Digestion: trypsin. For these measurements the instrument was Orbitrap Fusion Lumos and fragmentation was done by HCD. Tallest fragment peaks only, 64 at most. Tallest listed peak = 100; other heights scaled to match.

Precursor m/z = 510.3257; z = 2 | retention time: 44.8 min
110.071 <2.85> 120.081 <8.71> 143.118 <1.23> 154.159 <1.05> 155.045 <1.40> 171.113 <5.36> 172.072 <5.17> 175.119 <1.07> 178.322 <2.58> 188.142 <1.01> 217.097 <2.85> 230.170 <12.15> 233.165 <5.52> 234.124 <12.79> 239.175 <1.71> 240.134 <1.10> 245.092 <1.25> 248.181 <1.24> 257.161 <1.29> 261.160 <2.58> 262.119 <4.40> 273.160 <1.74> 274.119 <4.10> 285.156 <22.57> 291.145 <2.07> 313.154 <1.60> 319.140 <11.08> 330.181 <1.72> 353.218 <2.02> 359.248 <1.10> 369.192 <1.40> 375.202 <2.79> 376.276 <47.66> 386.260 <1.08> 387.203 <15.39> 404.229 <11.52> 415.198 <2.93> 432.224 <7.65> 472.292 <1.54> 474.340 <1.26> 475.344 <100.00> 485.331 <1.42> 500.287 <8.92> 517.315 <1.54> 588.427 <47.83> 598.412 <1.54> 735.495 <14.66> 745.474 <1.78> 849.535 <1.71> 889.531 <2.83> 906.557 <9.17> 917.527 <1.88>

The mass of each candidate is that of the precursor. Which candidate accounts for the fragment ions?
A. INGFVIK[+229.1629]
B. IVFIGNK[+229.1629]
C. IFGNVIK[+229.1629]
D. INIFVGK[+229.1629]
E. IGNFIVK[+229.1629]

E, i.e. IGNFIVK[+229.1629]. Match counts for b and y ions: 6 for A, 2 for B, 5 for C, 2 for D and 9 for E.

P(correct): 99%
Ions assigned: y2 = 475.344, y3 = 588.427, y1 = 376.276, b3 = 285.156, y4 = 735.495, int NF-CO = 234.124, intact tag = 230.170, a4 = 404.229, int GNF = 319.140, y6 = 906.557, imm. F = 120.081, b4 = 432.224, int FI-CO = 233.165, b2 = 171.113, int GN = 172.072, int NF = 262.119, b4-NH3 = 415.198, y6-NH3 = 889.531, int NFI = 375.202, int FI = 261.160, y5 = 849.535, a3 = 257.161, a2 = 143.118, y1-NH3 = 359.248